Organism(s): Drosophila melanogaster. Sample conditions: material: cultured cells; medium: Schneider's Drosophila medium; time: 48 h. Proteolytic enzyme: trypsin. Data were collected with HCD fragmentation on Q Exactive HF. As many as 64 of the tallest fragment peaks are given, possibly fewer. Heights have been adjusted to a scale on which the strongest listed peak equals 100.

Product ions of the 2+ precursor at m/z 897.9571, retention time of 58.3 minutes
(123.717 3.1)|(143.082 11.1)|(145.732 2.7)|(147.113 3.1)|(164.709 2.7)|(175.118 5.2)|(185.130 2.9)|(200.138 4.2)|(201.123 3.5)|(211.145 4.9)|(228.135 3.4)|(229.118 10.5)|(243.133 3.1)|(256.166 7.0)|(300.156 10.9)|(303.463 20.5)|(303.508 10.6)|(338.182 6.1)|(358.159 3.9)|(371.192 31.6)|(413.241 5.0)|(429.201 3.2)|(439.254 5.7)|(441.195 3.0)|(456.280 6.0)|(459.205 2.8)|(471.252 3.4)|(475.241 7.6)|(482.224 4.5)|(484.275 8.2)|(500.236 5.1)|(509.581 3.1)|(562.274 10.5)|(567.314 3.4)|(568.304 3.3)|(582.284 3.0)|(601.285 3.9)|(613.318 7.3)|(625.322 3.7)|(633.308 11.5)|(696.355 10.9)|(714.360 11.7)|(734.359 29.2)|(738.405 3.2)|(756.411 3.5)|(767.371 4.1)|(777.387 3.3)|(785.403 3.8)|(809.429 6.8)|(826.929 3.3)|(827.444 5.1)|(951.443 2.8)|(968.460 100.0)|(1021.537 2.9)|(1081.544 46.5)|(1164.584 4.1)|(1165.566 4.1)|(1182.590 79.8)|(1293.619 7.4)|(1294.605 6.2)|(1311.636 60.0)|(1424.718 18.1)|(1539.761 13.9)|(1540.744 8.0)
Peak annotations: 175.118 = y1 | 338.182 = y2 | 475.241 = y3 | 562.274 = y4 | 633.308 = y5 | 734.359 = y6 | 968.460 = y8 | 1081.544 = y9 | 1182.590 = y10 | 1311.636 = y11 | 1424.718 = y12 | 1539.761 = y13 | 143.082 = b2 | 256.166 = b3 | 371.192 = b4 | 484.275 = b5 | 613.318 = b6 | 714.360 = b7 | 827.444 = b8 | 951.443 = y8-NH3 | 1164.584 = y10-H2O | 1165.566 = y10-NH3 | 1293.619 = y11-H2O | 1294.605 = y11-NH3 | 696.355 = b7-H2O | 456.280 = a5 | 185.130 = AL internal | 201.123 = LD-CO internal | 229.118 = LD internal | 243.133 = LE internal | 300.156 = ALD internal | 358.159 = DLE internal | 413.241 = ALDL internal
Suggested sequence: AALDLETLAYTASHYR
Confidence in the match: 99%
PTMs: none
Chemical formula: C80H123N21O26
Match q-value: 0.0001
Source protein: F-actin-capping protein subunit alpha (cpa, Q9W2N0)
Location: 120-135
Organism: Drosophila melanogaster
Stretches of unproven order: A9-Y10